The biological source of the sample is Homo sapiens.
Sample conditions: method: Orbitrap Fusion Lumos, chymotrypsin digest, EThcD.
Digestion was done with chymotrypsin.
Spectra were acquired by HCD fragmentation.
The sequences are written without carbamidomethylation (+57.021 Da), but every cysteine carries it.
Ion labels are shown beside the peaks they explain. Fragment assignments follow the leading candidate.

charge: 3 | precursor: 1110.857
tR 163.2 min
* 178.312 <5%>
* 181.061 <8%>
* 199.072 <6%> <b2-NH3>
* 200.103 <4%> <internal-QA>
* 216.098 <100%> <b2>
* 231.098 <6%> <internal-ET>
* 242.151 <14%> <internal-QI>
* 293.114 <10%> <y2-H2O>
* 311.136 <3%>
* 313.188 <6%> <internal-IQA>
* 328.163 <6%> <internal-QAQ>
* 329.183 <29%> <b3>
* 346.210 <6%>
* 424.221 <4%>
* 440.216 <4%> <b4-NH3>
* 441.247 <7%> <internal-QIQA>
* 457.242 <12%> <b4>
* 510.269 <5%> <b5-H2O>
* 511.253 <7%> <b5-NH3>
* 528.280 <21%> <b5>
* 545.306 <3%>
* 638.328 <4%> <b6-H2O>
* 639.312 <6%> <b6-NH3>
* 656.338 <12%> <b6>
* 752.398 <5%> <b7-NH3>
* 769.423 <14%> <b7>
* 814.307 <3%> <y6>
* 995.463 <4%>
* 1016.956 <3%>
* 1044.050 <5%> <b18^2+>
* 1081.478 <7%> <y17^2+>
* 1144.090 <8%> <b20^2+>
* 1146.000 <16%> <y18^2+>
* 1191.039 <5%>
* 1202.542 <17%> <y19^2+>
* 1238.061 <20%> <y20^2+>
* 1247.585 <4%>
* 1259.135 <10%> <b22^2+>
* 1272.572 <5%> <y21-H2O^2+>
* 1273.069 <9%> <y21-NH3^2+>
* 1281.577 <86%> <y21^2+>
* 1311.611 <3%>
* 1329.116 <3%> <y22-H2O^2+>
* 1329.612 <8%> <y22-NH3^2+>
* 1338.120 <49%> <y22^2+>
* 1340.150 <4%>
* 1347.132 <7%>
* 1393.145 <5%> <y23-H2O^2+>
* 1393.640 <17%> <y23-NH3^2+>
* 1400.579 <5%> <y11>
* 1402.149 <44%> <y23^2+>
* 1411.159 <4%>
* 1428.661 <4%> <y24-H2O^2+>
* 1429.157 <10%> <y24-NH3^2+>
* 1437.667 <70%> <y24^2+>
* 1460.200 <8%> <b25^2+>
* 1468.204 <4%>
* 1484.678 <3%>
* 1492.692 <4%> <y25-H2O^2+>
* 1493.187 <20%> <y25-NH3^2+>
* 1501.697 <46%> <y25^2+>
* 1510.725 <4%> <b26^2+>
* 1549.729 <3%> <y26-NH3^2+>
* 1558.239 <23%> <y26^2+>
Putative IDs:
  SQIQAQISALEEQLQQIRAETECQNTEY and a sodium ion in place of a proton (+21.982 Da), position not fixed by the fragments - very likely, 90%
Protein: Keratin, type I cytoskeletal 10 (KRT10, P13645)
Species: Homo sapiens
Neutral mass: 3329.549 Da